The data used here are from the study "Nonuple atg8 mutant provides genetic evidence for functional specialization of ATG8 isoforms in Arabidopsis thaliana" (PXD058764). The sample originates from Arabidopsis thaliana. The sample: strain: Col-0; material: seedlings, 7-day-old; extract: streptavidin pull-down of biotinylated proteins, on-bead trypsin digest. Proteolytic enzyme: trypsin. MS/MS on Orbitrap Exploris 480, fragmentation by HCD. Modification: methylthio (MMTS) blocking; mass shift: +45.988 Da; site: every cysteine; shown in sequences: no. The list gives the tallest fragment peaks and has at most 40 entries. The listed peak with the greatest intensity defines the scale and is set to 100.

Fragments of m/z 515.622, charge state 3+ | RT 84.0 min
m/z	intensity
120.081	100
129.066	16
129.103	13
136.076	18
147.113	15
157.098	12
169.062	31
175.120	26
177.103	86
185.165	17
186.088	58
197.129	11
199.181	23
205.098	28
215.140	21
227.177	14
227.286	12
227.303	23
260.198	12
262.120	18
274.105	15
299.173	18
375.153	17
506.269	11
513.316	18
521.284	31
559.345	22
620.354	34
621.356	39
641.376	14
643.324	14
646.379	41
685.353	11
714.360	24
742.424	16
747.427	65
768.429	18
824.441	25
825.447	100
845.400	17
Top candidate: GQLIESGITSADILK [high, 99%]
Monoisotopic mass: 1543.8457 Da
Intensity explained: 29%
Backbone bonds with an ion: 8 of 14
Measured neutral mass: 1543.844 Da
Order not fixed by the main ion series: G1-Q2, I4-G7, A11-I13
Ions assigned:
ion	m/z
y(1)	147.113
y(2)	260.198
y(5)	559.345
y(6)	646.379
y(7)	747.427
b(2)	186.088
b(3)	299.173
b(7)	685.353
y(1)-H2O	129.103
b(2)-NH3	169.062
int ESG	274.105
int TSAD	375.153